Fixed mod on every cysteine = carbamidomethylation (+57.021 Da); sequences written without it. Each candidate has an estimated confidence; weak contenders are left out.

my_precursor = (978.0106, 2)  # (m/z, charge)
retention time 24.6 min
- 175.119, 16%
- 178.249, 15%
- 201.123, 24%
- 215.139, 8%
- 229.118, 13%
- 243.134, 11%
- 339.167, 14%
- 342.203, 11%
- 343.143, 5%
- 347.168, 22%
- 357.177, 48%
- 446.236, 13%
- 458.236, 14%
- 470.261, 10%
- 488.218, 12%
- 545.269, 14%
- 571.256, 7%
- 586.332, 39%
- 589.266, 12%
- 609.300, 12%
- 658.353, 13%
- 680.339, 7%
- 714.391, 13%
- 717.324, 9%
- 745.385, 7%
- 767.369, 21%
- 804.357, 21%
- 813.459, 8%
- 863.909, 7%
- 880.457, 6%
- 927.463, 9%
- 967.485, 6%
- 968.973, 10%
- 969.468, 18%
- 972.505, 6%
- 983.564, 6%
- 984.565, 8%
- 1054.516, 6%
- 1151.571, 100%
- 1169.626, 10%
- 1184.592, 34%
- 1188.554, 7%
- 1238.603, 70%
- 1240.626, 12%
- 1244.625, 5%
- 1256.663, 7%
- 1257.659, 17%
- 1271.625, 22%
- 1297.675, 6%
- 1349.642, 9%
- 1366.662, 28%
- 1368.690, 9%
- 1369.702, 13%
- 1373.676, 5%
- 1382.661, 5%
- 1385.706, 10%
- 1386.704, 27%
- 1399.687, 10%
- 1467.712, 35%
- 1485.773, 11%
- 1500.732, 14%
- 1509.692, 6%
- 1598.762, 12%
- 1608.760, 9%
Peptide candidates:
#1 VKDQGSVVP(ox)ESLKDQGPR: 0.15
#2 VKDQGSVVPESLKDQGP(ox)R: 0.10
#3 GEIGLPGPPGHDGEKGPRGK: 0.10
Precursor neutral mass: 1954.007 Da
Interpreted peaks (first sequence):
| m/z | ion |
|---|---|
| 175.119 | y1 |
| 714.391 | b7 |
| 813.459 | b8 |
| 1238.603 | b12-NH3 |

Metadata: Sample from Homo sapiens. Enzymatic digestion was performed using trypsin. The spectra come from Orbitrap Fusion Lumos, and fragmentation was by HCD.